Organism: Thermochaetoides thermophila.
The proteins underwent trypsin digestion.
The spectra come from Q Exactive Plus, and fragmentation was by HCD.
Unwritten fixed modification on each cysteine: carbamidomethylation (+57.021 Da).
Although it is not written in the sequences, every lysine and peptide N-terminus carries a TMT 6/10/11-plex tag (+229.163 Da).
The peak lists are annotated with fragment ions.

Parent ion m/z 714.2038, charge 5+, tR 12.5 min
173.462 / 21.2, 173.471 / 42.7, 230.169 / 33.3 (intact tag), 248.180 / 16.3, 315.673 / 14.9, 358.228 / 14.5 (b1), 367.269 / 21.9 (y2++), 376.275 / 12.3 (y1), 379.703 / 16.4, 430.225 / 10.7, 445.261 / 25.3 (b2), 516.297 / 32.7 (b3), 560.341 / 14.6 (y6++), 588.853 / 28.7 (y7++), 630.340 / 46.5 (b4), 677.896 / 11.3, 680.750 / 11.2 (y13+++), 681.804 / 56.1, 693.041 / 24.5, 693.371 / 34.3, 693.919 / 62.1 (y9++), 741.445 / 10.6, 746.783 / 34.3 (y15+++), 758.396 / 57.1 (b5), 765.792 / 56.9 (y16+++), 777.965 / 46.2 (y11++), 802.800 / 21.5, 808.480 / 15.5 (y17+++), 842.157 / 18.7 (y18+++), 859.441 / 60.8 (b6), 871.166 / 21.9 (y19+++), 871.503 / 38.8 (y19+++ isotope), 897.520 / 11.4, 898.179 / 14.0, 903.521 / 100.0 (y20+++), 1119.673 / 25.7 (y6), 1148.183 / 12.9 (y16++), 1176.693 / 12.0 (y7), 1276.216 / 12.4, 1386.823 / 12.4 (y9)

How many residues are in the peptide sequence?
26 amino acid residues.

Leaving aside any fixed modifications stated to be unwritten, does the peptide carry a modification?
Nope.

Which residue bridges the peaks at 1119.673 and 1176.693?
The gap equals 57.020 and corresponds to glycine (G), which has a residue mass of 57.021.

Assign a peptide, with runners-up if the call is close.
QSANQTPSTQGPTQKPAPIGPSSDKK (confidence 99%)

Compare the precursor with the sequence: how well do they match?
Taking 714.2048 as the calculated m/z, the error equals -1.4 ppm.